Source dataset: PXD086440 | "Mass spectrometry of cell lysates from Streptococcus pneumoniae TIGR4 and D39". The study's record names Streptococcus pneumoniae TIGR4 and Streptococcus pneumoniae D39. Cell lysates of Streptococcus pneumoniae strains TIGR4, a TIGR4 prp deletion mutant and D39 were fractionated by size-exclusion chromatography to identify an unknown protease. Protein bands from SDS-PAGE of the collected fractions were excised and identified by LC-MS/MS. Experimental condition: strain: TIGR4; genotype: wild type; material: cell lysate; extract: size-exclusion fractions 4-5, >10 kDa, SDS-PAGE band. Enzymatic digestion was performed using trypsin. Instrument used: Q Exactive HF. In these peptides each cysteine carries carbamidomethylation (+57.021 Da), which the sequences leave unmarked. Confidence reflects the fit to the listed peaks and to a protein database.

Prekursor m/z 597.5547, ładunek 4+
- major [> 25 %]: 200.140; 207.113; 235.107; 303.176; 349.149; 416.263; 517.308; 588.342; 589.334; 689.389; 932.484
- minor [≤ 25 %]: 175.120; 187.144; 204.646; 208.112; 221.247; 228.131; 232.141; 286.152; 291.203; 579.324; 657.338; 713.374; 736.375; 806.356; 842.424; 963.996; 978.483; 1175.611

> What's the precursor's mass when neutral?
In daltons, 2386.190, from (m/z − 1.00728) × 4.

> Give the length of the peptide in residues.
Length: 21 residues.

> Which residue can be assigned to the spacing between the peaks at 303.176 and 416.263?
The observed gap, 113.087, agrees with the residue mass of leucine or isoleucine (L/I), 113.084.

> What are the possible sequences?
YANLDKEQLHDKNETATIAGR (confidence 0.99)

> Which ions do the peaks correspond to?
175.120: y1; 207.113: a2; 232.141: y2; 235.107: b2; 286.152: y3-NH3; 303.176: y3; 349.149: b3; 416.263: y4; 517.308: y5; 588.342: y6; 689.389: y7; 713.374: y13++; 932.484: y9; 1175.611: y11

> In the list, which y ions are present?
y1, y2, y3, y4, y5, y6, y7, y9, y11 and y13.